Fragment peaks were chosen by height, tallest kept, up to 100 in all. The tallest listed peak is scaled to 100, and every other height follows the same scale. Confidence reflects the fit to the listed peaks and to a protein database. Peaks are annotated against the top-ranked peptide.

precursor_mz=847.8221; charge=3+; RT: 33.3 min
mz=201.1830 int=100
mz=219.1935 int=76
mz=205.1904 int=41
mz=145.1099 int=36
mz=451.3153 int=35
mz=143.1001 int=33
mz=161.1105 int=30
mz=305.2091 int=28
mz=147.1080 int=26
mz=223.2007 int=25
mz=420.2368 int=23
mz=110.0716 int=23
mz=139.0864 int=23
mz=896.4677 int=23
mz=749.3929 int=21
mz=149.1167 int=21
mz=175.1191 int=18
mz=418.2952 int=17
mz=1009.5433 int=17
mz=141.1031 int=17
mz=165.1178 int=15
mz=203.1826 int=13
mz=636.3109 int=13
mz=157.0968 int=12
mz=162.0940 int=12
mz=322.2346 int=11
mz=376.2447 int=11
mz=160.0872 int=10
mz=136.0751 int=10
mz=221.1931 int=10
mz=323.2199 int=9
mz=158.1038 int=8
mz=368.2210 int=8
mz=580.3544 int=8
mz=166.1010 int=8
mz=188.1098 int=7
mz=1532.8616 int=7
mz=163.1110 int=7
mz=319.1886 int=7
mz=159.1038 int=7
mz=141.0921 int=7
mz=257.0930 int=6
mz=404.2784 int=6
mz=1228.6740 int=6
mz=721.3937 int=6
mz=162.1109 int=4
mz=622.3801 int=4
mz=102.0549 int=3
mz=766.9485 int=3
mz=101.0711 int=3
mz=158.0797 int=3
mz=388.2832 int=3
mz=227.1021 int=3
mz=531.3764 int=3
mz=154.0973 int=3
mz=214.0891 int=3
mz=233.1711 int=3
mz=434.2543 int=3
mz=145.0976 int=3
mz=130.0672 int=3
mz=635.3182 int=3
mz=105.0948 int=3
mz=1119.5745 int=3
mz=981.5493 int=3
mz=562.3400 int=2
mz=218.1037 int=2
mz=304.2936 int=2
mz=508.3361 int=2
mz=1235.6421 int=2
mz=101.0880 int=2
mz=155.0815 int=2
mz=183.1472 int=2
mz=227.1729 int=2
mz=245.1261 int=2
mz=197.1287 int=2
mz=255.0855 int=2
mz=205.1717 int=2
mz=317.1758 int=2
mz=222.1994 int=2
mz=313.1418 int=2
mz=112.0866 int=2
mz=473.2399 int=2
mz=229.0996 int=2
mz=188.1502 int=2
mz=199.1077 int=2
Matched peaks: y1 (451.3153), y2 (580.3544), y7²⁺ (766.9485), b1 (420.2368), b3 (636.3109), b4 (749.3929), b5 (896.4677), b6 (1009.5433), b8 (1235.6421), b11²⁺ (981.5493), y2-H2O (562.3400), immonium E (102.0549), whole tag (305.2091)
Peptide call: (itraq8)-DSELFLPEFFK(itraq8)EK(itraq8)
How sure: probable
Molecular formula: C99[13C]21H185N24[15N]3O32; Mass error: +5.9 ppm; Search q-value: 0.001; Protein: Potassium channel tetramerisation domain containing 12.2 (A0A3Q1GVS3); Species: Acanthochromis polyacanthus; Precursor neutral mass: 2540.444 Da; Residues the ladder does not order: S2-E3, P7-E8, F9-K11

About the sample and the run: Sample from Acanthochromis polyacanthus. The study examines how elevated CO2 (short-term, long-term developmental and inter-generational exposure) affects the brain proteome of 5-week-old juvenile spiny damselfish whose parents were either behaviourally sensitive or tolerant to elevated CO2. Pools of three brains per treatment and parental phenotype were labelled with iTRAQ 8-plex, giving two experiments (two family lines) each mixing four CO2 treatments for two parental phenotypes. Experimental condition: material: whole brain; time: juvenile, 5 weeks old; extract: protein, tryptic peptides, SCX fractionated; mixed channels: control and elevated CO2 (short-term, long-term, inter-generational) for sensitive and tolerant parental phenotypes. Proteins were subjected to digestion with trypsin. The mass spectrometer used for acquisition was Q Exactive HF.